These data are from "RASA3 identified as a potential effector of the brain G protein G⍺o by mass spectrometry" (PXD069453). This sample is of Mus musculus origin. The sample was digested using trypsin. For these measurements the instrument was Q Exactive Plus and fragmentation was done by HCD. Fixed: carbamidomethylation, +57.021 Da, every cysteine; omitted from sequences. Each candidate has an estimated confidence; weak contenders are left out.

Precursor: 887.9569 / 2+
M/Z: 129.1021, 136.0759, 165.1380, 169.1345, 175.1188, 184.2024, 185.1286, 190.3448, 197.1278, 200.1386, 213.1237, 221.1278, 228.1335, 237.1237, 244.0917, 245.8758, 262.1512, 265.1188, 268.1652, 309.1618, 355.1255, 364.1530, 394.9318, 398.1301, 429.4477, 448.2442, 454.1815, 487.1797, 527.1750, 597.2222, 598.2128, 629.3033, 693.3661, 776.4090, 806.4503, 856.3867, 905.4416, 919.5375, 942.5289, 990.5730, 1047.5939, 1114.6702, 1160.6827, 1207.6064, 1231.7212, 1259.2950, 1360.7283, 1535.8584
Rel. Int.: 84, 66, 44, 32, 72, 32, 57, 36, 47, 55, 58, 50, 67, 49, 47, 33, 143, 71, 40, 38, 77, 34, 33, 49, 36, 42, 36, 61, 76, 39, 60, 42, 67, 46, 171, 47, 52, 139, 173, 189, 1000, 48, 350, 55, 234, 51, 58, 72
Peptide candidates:
  AGDGNEAIGALIQNYIR (secure)
Modified residues: none
Monoisotopic mass: 1773.9010 Da
Precursor mass error: -1.0 ppm
Backbone bonds with an ion: 9 of 16
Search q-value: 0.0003
Neutral mass: 1773.899 Da
Residues whose order the peaks leave open: A1-D3, G4-E6, Q13-I16
Interpreted peaks: 136.08 immonium Y; 175.12 y1; 185.13 int(AI); 244.09 b3; 398.13 b5-NH3; 527.18 b6-NH3; 597.22 b7-H2O; 598.21 b7-NH3; 693.37 y5; 806.45 y6; 856.39 b10; 919.54 y7; 990.57 y8; 1047.59 y9; 1160.68 y10; 1231.72 y11